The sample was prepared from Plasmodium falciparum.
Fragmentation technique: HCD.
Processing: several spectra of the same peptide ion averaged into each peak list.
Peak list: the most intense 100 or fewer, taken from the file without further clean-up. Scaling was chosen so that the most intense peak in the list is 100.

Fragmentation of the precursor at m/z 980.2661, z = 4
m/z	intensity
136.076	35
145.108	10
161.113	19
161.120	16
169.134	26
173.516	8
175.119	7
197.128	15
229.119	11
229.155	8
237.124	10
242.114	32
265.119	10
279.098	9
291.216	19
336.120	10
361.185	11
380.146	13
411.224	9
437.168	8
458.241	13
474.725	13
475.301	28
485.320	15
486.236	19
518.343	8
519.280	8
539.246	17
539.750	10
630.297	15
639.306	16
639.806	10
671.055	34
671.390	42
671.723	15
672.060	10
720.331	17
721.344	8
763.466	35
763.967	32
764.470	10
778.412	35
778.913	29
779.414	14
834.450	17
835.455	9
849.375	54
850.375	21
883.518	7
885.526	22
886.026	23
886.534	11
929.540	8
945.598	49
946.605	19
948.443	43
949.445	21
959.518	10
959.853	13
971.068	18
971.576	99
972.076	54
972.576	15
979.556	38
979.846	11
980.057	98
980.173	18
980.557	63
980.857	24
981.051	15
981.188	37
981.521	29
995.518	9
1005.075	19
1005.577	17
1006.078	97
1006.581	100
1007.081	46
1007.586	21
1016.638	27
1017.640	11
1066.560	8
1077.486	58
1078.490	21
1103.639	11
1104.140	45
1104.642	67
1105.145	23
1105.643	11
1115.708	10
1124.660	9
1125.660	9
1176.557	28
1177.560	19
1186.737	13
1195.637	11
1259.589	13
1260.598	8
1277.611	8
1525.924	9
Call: [iTRAQ4plex]-EEGPYEVEVTYDGVPVPGSPFPLEAVAPTK[iTRAQ4plex]PSK[iTRAQ4plex] - 99%
Monoisotopic mass: 3917.0352 Da; Share of listed intensity explained: 59%; Backbone bonds with an ion: 16 of 32; Order not fixed by the main ion series: E1-Y5, Y11-V14, P15-V16, P17-S19, P20-F21, P22-E24, P28-K30, P31-S32
Annotation: 1006.581 -> y17++ M+1, 1006.078 -> y17++, 1104.642 -> y19++ M+1, 1077.486 -> b8, 849.375 -> b6, 945.598 -> y6, 1007.081 -> y17++ M+2, 1104.140 -> y19++, 948.443 -> b7, 671.390 -> y17+++ M+1, 763.466 -> y12++, 136.076 -> immonium Y, 671.055 -> y17+++, 763.967 -> y12++ M+1, 242.114 -> int. PGS, 475.301 -> y3, 1176.557 -> b9, 1016.638 -> y7, 169.134 -> int. VP-CO, 886.026 -> y14++ M+1, 1105.145 -> y19++ M+2, 885.526 -> y14++, 850.375 -> b6 M+1, 1007.586 -> y17++ M+3, 1078.490 -> b8 M+1, 949.445 -> b7 M+1, 291.216 -> y1, 946.605 -> y6 M+1, 486.236 -> int. PGSPF, 1177.560 -> b9 M+1, 720.331 -> b5, 197.128 -> int. VP, 671.723 -> y17+++ M+2, 380.146 -> int. TYD, 1259.589 -> b10-H2O, 1186.737 -> y9, 1017.640 -> y7 M+1, 229.119 -> int. EV, 1105.643 -> y19++ M+3, 886.534 -> y14++ M+2, 145.108 -> whole tag, 764.470 -> y12++ M+2, 265.119 -> int. TY, 672.060 -> y17+++ M+3, 336.120 -> int. YDG, 1115.708 -> y8, 237.124 -> int. TY-CO, 411.224 -> int. PLEA, 279.098 -> int. YD, 1525.924 -> y12, 437.168 -> int. TYDG, 721.344 -> b5 M+1, 1260.598 -> b10-H2O M+1, 1277.611 -> b10